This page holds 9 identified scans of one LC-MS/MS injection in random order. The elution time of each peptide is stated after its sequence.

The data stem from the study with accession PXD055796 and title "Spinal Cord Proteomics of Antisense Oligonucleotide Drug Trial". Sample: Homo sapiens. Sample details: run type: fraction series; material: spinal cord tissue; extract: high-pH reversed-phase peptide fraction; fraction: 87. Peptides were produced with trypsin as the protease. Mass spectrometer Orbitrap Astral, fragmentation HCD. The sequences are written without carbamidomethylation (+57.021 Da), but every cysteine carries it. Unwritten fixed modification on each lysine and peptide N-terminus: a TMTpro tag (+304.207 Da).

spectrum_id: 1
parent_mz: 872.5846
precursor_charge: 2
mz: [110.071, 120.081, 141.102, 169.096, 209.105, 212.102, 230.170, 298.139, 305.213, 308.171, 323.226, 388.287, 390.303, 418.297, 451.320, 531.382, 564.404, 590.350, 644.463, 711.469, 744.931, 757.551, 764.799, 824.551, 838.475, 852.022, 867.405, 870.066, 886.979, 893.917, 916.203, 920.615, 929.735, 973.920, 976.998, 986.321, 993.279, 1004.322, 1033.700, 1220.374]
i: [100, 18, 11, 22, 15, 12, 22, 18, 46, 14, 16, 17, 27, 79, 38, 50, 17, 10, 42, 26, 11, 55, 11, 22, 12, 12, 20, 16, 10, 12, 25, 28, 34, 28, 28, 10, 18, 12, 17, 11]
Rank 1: IILLYIFLK (99%)
Annotated peaks:
m/z 451.320: y1
m/z 564.404: y2
m/z 711.469: y3
m/z 824.551: y4
m/z 418.297: b1
m/z 531.382: b2
m/z 644.463: b3
m/z 757.551: b4
m/z 920.615: b5
m/z 1033.700: b6
m/z 390.303: a1
m/z 120.081: imm F
m/z 305.213: tag ion
Elution time: 17.9 minutes

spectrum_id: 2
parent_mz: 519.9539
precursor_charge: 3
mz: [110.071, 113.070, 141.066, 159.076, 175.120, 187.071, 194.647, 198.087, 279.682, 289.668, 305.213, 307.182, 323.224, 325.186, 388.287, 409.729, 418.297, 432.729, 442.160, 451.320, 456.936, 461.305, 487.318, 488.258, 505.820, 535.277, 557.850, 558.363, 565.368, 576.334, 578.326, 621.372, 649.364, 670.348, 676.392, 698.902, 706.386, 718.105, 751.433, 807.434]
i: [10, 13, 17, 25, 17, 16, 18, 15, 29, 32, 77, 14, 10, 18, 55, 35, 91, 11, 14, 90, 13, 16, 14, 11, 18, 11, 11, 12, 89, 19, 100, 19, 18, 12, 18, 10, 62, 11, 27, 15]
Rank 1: LCAGTGENK (99%)
Annotated peaks:
m/z 451.320: y1
m/z 565.368: y2
m/z 751.433: y4
m/z 418.297: b1
m/z 578.326: b2
m/z 649.364: b3
m/z 706.386: b4
m/z 807.434: b5
m/z 676.392: y3-H2O
m/z 621.372: a3
m/z 141.066: internal GT-H2O
m/z 159.076: internal GT
m/z 187.071: internal GE
m/z 305.213: tag ion
Elution time: 2.6 minutes

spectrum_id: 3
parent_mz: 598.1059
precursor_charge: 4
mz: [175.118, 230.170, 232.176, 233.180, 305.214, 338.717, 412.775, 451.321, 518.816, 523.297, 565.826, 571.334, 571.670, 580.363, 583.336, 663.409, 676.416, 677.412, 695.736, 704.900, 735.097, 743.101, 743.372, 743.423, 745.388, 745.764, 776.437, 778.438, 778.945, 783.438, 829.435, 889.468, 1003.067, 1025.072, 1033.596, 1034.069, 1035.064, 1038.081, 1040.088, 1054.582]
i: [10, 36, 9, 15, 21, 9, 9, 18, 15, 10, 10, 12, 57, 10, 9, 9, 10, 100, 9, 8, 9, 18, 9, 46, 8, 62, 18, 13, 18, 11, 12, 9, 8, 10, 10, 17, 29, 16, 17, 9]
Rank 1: SKPDEKDPEK (99%)
Annotated peaks:
m/z 451.321: y1
m/z 580.363: y2
m/z 677.412: y3
m/z 783.438: y8²⁺
m/z 412.775: b2²⁺
m/z 518.816: b4²⁺
m/z 583.336: b5²⁺
m/z 571.670: b7³⁺
m/z 305.214: tag ion
Elution time: 1.8 minutes

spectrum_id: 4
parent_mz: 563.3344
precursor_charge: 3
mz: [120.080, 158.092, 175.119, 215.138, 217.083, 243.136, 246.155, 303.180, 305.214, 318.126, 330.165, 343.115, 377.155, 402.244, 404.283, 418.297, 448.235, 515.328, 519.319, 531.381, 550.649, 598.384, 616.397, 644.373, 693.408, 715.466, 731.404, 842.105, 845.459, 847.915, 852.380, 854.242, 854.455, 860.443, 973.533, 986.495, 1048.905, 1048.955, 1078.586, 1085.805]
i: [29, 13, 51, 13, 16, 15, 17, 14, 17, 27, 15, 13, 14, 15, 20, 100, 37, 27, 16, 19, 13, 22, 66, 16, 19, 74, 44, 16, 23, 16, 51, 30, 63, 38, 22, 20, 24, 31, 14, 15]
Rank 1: LPTVLESELVQR (99%)
Annotated peaks:
m/z 175.119: y1
m/z 303.180: y2
m/z 402.244: y3
m/z 515.328: y4
m/z 644.373: y5
m/z 731.404: y6
m/z 860.443: y7
m/z 973.533: y8
m/z 418.297: b1
m/z 616.397: b3
m/z 715.466: b4
m/z 158.092: y1-NH3
m/z 598.384: b3-H2O
m/z 217.083: internal ES
m/z 330.165: internal LES
m/z 305.214: tag ion
Elution time: 11.9 minutes

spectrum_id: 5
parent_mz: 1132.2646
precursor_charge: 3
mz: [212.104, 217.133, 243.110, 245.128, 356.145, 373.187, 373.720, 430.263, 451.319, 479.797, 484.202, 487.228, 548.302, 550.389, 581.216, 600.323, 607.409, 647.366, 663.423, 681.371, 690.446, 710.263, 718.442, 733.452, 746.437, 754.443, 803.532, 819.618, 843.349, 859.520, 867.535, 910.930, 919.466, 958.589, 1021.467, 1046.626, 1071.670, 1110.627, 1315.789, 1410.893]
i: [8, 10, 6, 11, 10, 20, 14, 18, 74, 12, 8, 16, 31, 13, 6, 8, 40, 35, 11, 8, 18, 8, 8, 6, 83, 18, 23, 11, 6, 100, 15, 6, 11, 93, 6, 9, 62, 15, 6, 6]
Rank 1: AGDVVLVIPFQNPEEQDEGWLM(ox)GVK (99%)
Annotated peaks:
m/z 451.319: y1
m/z 550.389: y2
m/z 607.409: y3
m/z 754.443: y4
m/z 867.535: y5
m/z 1110.627: y7
m/z 548.302: b3
m/z 647.366: b4
m/z 746.437: b5
m/z 859.520: b6
m/z 958.589: b7
m/z 1071.670: b8
m/z 1315.789: b10
m/z 690.446: y4-CH4SO
m/z 803.532: y5-CH4SO
m/z 1046.626: y7-CH4SO
m/z 910.930: y13-NH3²⁺
m/z 718.442: a5
m/z 212.104: internal NP
m/z 217.133: internal PF-CO
m/z 243.110: internal QN
m/z 245.128: internal PF
m/z 356.145: internal PEE
m/z 373.187: internal PFQ
m/z 484.202: internal PEEQ
m/z 487.228: internal PFQN
Elution time: 15.3 minutes

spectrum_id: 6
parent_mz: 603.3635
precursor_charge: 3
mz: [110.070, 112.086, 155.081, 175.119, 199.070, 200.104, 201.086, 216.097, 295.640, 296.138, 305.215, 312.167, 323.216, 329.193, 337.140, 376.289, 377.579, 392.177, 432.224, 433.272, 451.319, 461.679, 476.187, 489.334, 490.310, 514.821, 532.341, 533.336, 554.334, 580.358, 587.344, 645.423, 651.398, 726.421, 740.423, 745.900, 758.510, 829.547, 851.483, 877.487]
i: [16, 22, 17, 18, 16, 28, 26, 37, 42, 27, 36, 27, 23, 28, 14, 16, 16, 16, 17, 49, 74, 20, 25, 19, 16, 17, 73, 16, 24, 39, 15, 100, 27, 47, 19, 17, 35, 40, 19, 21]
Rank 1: QVLLAQAEAEK (99%)
Annotated peaks:
m/z 451.319: y1
m/z 580.358: y2
m/z 651.398: y3
m/z 851.483: y5
m/z 433.272: b1
m/z 532.341: b2
m/z 645.423: b3
m/z 758.510: b4
m/z 829.547: b5
m/z 305.215: tag ion
Elution time: 7.1 minutes

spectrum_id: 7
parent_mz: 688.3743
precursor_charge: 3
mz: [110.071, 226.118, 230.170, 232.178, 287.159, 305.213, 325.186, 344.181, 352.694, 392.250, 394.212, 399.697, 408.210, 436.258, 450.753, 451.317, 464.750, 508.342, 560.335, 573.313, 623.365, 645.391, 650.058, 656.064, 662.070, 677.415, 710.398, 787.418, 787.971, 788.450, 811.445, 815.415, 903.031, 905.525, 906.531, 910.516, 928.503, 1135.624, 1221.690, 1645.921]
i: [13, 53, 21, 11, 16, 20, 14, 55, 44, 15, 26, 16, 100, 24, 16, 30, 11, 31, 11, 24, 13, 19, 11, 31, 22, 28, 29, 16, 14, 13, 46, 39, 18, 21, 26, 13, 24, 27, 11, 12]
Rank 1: MHNQIPQVTSDGK (99%)
Annotated peaks:
m/z 451.317: y1
m/z 508.342: y2
m/z 623.365: y3
m/z 710.398: y4
m/z 811.445: y5
m/z 910.516: y6
m/z 1135.624: y8
m/z 436.258: b1
m/z 573.313: b2
m/z 287.159: b2²⁺
m/z 344.181: b3²⁺
m/z 815.415: b4
m/z 408.210: b4²⁺
m/z 928.503: b5
m/z 464.750: b5²⁺
m/z 399.697: b4-NH3²⁺
m/z 787.418: a4
m/z 226.118: internal PQ
m/z 325.186: internal PQV
m/z 110.071: imm H
m/z 305.213: tag ion
Elution time: 3.3 minutes

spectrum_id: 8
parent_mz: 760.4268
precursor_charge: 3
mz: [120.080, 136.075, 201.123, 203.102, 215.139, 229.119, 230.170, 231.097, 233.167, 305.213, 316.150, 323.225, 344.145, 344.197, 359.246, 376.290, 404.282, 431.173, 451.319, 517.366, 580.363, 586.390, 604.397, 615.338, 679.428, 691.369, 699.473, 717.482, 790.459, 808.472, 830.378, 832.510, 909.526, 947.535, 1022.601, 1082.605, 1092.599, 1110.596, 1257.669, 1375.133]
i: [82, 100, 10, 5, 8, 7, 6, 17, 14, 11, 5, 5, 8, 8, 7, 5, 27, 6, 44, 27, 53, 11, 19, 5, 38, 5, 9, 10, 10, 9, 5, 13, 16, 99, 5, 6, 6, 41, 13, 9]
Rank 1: VLSLDDYFITEVEK (99%)
Annotated peaks:
m/z 451.319: y1
m/z 580.363: y2
m/z 679.428: y3
m/z 808.472: y4
m/z 909.526: y5
m/z 1022.601: y6
m/z 404.282: b1
m/z 517.366: b2
m/z 604.397: b3
m/z 717.482: b4
m/z 832.510: b5
m/z 947.535: b6
m/z 1110.596: b7
m/z 1257.669: b8
m/z 790.459: y4-H2O
m/z 586.390: b3-H2O
m/z 699.473: b4-H2O
m/z 1092.599: b7-H2O
m/z 376.290: a1
m/z 1082.605: a7
m/z 201.123: internal LS
m/z 203.102: internal TE-CO
m/z 215.139: internal IT
m/z 229.119: internal LD
m/z 231.097: internal TE
m/z 316.150: internal SLD
m/z 344.145: internal LDD
m/z 431.173: internal SLDD
m/z 120.080: imm F
m/z 136.075: imm Y
m/z 305.213: tag ion
Elution time: 14.9 minutes

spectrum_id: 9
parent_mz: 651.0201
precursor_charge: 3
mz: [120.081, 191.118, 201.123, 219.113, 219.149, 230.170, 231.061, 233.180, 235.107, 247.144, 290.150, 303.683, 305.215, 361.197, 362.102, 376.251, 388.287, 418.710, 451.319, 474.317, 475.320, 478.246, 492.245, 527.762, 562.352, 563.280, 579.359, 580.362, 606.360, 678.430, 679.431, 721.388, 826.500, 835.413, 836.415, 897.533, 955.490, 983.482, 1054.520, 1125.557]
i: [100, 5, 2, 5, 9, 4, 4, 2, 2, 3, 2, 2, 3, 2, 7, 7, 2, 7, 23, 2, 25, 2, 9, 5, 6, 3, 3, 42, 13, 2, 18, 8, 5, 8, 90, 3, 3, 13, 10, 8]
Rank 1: AVMDDFAAFVEK (99%)
Annotated peaks:
m/z 451.319: y1
m/z 580.362: y2
m/z 679.431: y3
m/z 826.500: y4
m/z 897.533: y5
m/z 376.251: b1
m/z 475.320: b2
m/z 606.360: b3
m/z 721.388: b4
m/z 836.415: b5
m/z 983.482: b6
m/z 1054.520: b7
m/z 1125.557: b8
m/z 562.352: y2-H2O
m/z 955.490: a6
m/z 191.118: internal FA-CO
m/z 219.113: internal FA
m/z 219.149: internal FV-CO
m/z 231.061: internal DD
m/z 247.144: internal FV
m/z 290.150: internal FAA
m/z 362.102: internal MDD
m/z 120.081: imm F
m/z 305.215: tag ion
Elution time: 13.6 minutes